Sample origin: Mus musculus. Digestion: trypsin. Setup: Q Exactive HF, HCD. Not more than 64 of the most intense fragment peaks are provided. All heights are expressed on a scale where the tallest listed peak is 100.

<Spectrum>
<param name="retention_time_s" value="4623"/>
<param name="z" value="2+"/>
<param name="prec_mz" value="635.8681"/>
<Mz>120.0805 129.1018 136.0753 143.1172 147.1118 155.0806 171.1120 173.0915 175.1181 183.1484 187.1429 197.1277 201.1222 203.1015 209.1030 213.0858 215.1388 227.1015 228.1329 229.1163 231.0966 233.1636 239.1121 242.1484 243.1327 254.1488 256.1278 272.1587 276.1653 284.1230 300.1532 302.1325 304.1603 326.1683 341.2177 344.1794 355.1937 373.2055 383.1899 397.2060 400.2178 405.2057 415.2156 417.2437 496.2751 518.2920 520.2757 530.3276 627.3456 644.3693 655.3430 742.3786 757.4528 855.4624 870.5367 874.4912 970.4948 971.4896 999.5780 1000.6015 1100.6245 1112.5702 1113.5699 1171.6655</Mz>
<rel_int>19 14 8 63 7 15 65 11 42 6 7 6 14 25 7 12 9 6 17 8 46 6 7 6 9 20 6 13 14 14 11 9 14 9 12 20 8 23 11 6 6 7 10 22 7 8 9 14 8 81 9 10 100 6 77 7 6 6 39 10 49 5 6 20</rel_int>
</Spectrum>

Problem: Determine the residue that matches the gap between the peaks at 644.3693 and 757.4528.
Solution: The gap is 113.0835, which matches leucine or isoleucine (L/I), residue mass 113.0841.

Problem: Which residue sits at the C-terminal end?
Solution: Arginine, symbol R.

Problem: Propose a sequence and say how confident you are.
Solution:
* VATELINILER [0.99]

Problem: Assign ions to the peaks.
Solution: 175.1181 y1 | 304.1603 y2 | 417.2437 y3 | 530.3276 y4 | 644.3693 y5 | 757.4528 y6 | 870.5367 y7 | 999.5780 y8 | 1100.6245 y9 | 1171.6655 y10 | 171.1120 b2 | 272.1587 b3 | 400.2178 y3-NH3 | 627.3456 y5-NH3 | 254.1488 b3-H2O | 383.1899 b4-H2O | 496.2751 b5-H2O | 143.1172 a2 | 155.0806 int(AT-H2O) | 173.0915 int(AT) | 203.1015 int(TE-CO) | 213.0858 int(TE-H2O) | 215.1388 int(EL-CO) | 228.1329 int(IN) | 231.0966 int(TE) | 243.1327 int(EL) | 284.1230 int(ATE-H2O) | 302.1325 int(ATE) | 326.1683 int(TEL-H2O) | 341.2177 int(LIN) | 344.1794 int(TEL) | 415.2156 int(ATEL)

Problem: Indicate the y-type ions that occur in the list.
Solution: y1, y2, y3, y4, y5, y6, y7, y8, y9 and y10.

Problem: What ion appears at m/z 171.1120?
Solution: Ion b2 is the peak at m/z 171.1120: the first 2 residues (VA), charge 1+.

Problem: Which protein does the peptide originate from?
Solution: RNA helicase (Ddx43, D3Z6P9), residues 596 to 606.

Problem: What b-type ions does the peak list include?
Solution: b2 and b3.